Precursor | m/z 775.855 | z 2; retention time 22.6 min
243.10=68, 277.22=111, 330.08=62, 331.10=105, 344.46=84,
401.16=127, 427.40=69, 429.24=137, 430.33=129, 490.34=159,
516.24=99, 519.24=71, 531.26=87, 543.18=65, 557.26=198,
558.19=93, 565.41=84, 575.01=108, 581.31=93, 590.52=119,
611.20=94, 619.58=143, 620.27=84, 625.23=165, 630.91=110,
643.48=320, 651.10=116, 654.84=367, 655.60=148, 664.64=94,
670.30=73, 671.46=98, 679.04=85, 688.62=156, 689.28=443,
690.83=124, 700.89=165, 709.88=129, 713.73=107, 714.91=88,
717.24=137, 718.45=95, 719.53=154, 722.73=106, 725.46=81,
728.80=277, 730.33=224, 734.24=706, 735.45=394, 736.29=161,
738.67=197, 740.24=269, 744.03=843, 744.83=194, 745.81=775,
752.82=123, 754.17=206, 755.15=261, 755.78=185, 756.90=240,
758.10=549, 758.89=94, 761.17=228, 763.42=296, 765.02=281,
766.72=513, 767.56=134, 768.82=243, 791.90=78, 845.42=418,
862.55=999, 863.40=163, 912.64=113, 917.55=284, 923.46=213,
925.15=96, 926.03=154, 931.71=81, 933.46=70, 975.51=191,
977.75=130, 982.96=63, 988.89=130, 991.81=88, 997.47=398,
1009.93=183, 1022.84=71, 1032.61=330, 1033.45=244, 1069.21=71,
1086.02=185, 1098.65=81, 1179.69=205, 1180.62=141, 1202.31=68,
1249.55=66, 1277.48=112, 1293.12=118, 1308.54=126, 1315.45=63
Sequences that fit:
- LEEM[Oxidation]GIQDEDTVR: 99%
Mods: oxidation on M4
Monoisotopic mass: 1549.6930 Da
Matched intensity: 27%
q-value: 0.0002
Precursor neutral mass: 1549.695 Da
Identified fragments: 243.10 b2, 490.34 y4, 519.24 b4, 590.52 y10++, 654.84 y11++, 689.28 b6, 719.53 y12++, 734.24 y6, 766.72 precursor-H2O++, 862.55 y7, 863.40 y7 M+1, 975.51 y8, 1032.61 y9, 1033.45 y9 M+1, 1179.69 y10, 1180.62 y10 M+1, 1249.55 a11, 1277.48 b11, 1308.54 y11

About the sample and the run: The origin of the sample is Eubacterium limosum. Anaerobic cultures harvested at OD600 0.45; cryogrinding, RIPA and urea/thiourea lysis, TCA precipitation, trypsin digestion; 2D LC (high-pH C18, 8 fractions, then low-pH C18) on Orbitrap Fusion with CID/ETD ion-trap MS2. Recorded for this sample: strain: ATCC 8486; material: cells; medium: defined medium with 50 mM proline betaine; treatment: growth substrate proline betaine. Peptides were produced with trypsin as the protease. Tandem mass spectra were obtained on Orbitrap Fusion. The fragment scans are low resolution (about ±0.5 m/z).